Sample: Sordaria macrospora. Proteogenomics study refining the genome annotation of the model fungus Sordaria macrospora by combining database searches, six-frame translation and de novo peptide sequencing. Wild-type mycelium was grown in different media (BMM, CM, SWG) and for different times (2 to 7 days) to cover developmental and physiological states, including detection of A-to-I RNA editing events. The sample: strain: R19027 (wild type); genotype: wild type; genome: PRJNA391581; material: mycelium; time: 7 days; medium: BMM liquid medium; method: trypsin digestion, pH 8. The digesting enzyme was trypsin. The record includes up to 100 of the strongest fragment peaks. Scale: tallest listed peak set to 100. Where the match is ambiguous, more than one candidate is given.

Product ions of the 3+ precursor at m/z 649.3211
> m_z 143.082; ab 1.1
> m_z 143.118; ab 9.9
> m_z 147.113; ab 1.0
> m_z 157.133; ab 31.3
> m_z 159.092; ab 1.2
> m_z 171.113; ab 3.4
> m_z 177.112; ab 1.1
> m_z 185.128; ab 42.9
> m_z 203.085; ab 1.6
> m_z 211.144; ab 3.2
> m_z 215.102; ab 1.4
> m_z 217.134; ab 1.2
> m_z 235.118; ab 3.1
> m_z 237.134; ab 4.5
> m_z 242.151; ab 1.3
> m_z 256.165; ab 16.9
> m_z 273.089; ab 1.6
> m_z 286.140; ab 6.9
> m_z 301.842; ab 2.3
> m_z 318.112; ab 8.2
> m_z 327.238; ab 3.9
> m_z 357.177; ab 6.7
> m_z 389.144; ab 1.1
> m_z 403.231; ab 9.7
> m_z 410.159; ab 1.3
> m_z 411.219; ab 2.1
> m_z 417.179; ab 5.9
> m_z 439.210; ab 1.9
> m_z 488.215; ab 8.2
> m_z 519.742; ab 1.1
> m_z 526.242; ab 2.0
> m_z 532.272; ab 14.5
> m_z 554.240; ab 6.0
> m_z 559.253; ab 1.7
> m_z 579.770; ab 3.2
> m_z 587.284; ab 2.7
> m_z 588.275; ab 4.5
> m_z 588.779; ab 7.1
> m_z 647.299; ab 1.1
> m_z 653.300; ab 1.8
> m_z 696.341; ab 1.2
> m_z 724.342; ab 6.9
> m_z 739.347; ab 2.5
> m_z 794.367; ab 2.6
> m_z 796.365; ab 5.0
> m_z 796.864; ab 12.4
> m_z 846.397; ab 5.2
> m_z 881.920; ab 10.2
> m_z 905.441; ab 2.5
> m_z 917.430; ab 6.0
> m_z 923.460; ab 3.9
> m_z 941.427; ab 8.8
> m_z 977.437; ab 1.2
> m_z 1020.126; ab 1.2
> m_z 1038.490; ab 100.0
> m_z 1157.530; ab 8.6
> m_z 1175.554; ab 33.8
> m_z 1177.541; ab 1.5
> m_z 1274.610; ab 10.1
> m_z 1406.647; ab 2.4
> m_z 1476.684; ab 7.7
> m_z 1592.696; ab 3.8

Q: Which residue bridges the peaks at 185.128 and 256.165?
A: Measured gap 71.037 versus residue mass 71.037: a match to alanine (A).

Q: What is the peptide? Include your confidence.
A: LAAVDAMVHPFFDELRD [very strong]

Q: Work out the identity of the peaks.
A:
143.082: internal-AA
143.118: internal-AV-CO
157.133: a2
171.113: internal-AV
185.128: b2
203.085: internal-AM
215.102: internal-VD
235.118: internal-HP
237.134: internal-VH
242.151: internal-AAV
256.165: b3
286.140: internal-AVD
318.112: internal-DAM
357.177: internal-AAVD
403.231: y3
417.179: internal-VDAM
439.210: internal-AMVH
519.742: y8^2
532.272: y4
579.770: y9-NH3^2
588.275: y9^2
647.299: y5
794.367: y6
796.365: y13^2
941.427: y7
1038.490: y8
1157.530: y9-H2O
1175.554: y9
1274.610: y10
1476.684: y12

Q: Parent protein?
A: Protein kinase domain-containing protein (SMACR_04408, A0A8S8ZN98), residues 286 to 302.

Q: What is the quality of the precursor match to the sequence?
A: The error is +0.6 ppm relative to the theoretical m/z of 649.3207.

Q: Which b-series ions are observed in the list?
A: b2 and b3.

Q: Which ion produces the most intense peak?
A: Peak at m/z 1038.490, assigned y8: the last 8 residues (PFFDELRD), charge 1+.